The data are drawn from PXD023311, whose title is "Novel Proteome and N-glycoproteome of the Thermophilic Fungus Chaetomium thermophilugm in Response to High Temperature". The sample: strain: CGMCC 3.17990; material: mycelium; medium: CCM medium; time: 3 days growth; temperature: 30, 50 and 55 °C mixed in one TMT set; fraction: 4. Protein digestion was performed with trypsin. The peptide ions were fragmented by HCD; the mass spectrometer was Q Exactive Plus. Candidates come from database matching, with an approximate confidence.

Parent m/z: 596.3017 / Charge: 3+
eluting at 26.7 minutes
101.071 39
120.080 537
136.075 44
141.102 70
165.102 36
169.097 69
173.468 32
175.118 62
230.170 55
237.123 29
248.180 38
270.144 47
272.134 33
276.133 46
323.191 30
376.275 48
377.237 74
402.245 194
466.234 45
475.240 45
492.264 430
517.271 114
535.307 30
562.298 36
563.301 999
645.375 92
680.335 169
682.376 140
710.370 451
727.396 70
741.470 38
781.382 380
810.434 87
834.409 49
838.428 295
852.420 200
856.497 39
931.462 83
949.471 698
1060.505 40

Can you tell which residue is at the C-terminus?
That is arginine (R).

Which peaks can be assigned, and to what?
175.118 → y1 +R
402.245 → y3 +LN
517.271 → y4 +D
680.335 → y5 +Y
781.382 → y6 +T
852.420 → y7 +A
949.471 → y8 +P
475.240 → y8++
377.237 → b1 +[+229.1629]-F
492.264 → b2 +N[+0.9840]
563.301 → b3 +A
710.370 → b4 +F
838.428 → b5 +Q
272.134 → y2-NH3
834.409 → y7-H2O
931.462 → y8-H2O
466.234 → y8-H2O++
1060.505 → y9-NH3
535.307 → a3
682.376 → a4
810.434 → a5
141.102 → internal-PA-CO
169.097 → internal-PA
270.144 → internal-PAT
276.133 → internal-FQ
101.071 → imm. Q
120.080 → imm. F
136.075 → imm. Y
230.170 → cleaved tag

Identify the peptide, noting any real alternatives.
{"[+229.1629]-FN[+0.9840]AFQPATYDLNR": "near certain"}

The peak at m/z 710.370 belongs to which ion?
Ion: b4. m/z: 710.370. Corresponds to the first 4 residues (FNAF), charge 1+.